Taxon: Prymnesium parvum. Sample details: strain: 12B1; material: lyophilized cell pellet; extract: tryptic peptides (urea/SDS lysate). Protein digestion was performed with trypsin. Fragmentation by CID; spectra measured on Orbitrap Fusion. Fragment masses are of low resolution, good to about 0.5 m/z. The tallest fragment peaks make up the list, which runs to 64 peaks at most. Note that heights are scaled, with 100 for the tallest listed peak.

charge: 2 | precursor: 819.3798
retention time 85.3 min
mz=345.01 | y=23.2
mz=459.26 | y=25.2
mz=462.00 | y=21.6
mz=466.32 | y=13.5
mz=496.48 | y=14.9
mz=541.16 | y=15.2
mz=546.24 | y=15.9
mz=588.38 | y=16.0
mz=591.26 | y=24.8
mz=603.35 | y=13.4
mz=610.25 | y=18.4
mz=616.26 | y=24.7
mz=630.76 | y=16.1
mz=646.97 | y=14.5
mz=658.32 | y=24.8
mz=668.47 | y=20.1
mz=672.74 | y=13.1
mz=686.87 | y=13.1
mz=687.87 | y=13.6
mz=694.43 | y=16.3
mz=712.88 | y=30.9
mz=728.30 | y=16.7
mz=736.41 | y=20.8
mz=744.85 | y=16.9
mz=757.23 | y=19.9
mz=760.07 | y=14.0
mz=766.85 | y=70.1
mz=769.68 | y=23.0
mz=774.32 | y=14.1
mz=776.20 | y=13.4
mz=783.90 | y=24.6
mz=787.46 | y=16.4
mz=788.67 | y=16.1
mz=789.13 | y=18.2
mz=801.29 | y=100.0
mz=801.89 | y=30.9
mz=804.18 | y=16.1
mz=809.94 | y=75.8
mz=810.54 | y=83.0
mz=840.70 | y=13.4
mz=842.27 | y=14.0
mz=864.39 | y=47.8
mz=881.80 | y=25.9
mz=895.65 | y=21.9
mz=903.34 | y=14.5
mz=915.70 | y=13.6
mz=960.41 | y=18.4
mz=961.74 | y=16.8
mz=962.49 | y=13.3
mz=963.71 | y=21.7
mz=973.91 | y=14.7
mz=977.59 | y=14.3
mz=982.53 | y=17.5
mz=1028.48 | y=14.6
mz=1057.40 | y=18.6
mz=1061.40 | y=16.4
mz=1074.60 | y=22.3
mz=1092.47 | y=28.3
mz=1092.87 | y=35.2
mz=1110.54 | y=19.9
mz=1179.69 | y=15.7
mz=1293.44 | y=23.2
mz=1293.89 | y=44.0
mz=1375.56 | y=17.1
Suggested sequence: MNVNSEVNFEELGR
Confidence in the match: 0.99
Runners-up: -
Molecular formula: C68H108N20O25S; Calculated mass: 1636.7515 Da; Precursor error: -3.9 ppm; Matched intensity: 24%; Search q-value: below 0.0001; Protein match: AAA+ ATPase domain-containing protein (AB1Y20_017293, A0AB34JNR7)
Marked peaks: 603.35 [y5]; 864.39 [y7]; 1092.87 [y9]; 1179.69 [y10]; 1293.89 [y11]; 459.26 [b4]; 546.24 [b5]; 774.32 [b7]; 658.32 [b6-NH3]; 757.23 [b7-NH3]; 345.01 [b3 or y3]; 810.54 [precursor-H2O++]